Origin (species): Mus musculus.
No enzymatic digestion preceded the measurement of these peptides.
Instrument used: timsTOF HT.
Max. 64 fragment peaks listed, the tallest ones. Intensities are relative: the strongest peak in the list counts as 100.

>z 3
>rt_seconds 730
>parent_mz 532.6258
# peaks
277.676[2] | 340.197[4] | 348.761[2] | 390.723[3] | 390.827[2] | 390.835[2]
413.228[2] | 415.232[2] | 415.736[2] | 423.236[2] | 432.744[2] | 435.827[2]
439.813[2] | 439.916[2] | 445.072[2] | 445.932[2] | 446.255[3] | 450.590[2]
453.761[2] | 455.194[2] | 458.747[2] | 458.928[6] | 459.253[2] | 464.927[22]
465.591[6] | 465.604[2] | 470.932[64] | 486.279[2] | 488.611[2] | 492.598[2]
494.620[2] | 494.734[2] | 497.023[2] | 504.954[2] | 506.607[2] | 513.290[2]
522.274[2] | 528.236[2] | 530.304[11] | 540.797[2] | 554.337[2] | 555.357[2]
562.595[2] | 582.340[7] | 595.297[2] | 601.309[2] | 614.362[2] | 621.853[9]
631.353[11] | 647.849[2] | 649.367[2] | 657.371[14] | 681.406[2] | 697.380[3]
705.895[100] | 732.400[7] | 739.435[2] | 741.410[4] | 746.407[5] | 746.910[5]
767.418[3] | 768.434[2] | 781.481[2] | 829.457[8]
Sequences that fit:
* NAPASRGLPTTAQRVG | very high, 99%
Elemental formula: C66H114N24O22
Theoretical neutral mass: 1594.8540 Da
Mass error: +1.0 ppm
Intensity explained: 65%
Backbone bonds with an ion: 8 of 15
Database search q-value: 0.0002
Protein match: Polyadenylate-binding protein (Pabpc4, Q6PHQ9)
Residues: 470-485
Measured neutral mass: 1594.856 Da
Residues the ladder does not order: S5-L8, A12-G16
Explained peaks: 415.232 [y8²⁺], 432.744 [b9²⁺], 470.932 [y14³⁺], 530.304 [y5], 582.340 [int(PASRGL)], 621.853 [y12²⁺], 631.353 [y6], 657.371 [y13²⁺], 697.380 [y14-NH3²⁺], 705.895 [y14²⁺], 732.400 [y7], 741.410 [y15²⁺], 767.418 [b8], 829.457 [y8]